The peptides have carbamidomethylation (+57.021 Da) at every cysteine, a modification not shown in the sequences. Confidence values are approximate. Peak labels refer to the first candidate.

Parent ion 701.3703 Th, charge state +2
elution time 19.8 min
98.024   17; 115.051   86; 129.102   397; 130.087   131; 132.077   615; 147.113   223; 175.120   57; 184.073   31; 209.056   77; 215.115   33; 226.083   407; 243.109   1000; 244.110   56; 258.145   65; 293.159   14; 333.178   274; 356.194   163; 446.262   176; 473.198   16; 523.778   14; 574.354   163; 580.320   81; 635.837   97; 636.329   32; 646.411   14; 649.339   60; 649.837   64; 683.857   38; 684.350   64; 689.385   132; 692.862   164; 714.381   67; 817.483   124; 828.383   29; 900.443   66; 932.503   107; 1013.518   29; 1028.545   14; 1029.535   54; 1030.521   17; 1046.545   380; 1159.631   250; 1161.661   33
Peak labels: y1-H2O 129.102; y1-NH3 130.087; y1 147.113; a2 215.115; b2-NH3 226.083; b2 243.109; y2-H2O 258.145; y3 333.178; b3 356.194; y4 446.262; internal NDKD 473.198; y9^2 523.778; y5 574.354; y10^2 580.320; y11-NH3^2 635.837; y6 689.385; p-NH3^2 692.862; y7 817.483; b7 828.383; y8 932.503; y9-H2O 1028.545; y9 1046.545; y10 1159.631
Rank 1: NQINDKDKLGEK
Confidence in the match: high
Lower-ranked matches: none in contention
PTMs: none; Elemental formula: C58H100N18O22; Calculated monoisotopic mass: 1400.7260 Da; Bond coverage: 9 of 11; Residues the ladder does not order: N1-Q2, G10-E11

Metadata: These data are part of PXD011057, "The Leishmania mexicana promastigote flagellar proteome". The analysed material came from Leishmania mexicana MHOM/GT/2001/U1103. Experimental condition: run type: fraction series; time: promastigote stage; material: deflagellated cell bodies; extract: detergent-soluble (1% octylglucoside supernatant); fraction: gel slice 3. Digest: trypsin. Measured on Q Exactive.